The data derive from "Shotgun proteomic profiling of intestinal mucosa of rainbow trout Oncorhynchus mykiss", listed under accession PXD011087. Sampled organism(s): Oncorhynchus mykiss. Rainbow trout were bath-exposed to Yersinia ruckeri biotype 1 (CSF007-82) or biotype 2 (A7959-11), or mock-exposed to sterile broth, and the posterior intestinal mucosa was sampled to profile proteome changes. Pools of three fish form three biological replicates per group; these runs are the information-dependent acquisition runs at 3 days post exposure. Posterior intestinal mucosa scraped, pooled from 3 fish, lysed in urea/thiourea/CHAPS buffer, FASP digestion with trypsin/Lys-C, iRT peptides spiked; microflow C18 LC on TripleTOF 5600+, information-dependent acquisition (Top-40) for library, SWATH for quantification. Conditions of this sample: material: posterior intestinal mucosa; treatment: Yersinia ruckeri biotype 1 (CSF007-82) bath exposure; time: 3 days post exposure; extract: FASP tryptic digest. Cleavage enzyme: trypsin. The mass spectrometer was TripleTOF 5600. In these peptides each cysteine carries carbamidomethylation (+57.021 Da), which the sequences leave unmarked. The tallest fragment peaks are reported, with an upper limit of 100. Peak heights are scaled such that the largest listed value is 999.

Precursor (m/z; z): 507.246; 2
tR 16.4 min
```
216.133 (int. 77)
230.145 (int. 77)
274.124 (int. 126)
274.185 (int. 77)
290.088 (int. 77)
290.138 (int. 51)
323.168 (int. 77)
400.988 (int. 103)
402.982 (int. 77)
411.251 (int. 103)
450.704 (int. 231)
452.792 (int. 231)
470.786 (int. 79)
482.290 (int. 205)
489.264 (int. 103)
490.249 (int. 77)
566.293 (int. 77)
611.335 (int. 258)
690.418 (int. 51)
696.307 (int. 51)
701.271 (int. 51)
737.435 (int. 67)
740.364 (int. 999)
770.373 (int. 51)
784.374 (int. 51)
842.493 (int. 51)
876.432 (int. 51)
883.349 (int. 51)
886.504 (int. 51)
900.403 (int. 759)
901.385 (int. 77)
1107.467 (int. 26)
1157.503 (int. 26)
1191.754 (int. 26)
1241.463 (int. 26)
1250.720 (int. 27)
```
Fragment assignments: y2 (274.185) | y3 (411.251) | y4 (482.290) | y5 (611.335) | y6 (740.364) | y7 (900.403) | y7++ (450.704) | b2 (274.124)
Putative IDs:
* ICEEAHVR | 0.99
Calculated mass: 1012.4760 Da | Measured neutral mass: 1012.477 Da